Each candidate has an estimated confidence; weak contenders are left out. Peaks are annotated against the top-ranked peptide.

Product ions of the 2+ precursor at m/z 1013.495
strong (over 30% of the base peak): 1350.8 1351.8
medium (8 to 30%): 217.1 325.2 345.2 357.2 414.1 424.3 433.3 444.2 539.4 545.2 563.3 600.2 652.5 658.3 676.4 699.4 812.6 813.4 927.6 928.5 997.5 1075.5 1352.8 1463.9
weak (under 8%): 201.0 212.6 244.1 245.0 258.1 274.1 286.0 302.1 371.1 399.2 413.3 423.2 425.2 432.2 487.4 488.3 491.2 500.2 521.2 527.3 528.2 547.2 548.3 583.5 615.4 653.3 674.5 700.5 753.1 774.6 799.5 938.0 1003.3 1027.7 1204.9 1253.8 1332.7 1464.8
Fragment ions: 423.2: y3, 699.4: y5, 812.6: y6, 927.6: y7, 1253.8: y11, 1350.8: y12, 1463.9: y13, 244.1: b3, 345.2: b4, 432.2: b5, 563.3: b6, 676.4: b7, 1332.7: y12-H2O, 414.1: b5-H2O, 545.2: b6-H2O, 658.3: b7-H2O, 700.5: y5 M+1, 813.4: y6 M+1, 928.5: y7 M+1, 1351.8: y12 M+1, 1464.8: y13 M+1
Peptide matches:
1. AGDTSMLPGGLVDIFEFEK [very strong]
Theoretical neutral mass: 2024.9765 Da
Backbone bonds with an ion: 10 of 18
Source protein: DNA-directed RNA polymerase subunit beta' (rpoC, B8I5N3)
Species: Ruminiclostridium cellulolyticum
Observed mass: 2024.975 Da
Peptide ends: one end was not made by the enzyme

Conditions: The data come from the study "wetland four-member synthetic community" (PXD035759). The sample: organism: Ruminiclostridium cellulolyticum + Desulfovibrio vulgaris + Methanospirillum hungatei + Methanosaeta concilii; strain: H10 + Hildenborough + JF-1 + GP6; material: cells (quad-culture cell pellet); medium: modified VM medium with 10 g/L cellulose. The sample was digested using trypsin. The spectra come from LTQ Orbitrap Elite, and fragmentation was by HCD. Expect fragment mass errors of up to 0.5 m/z.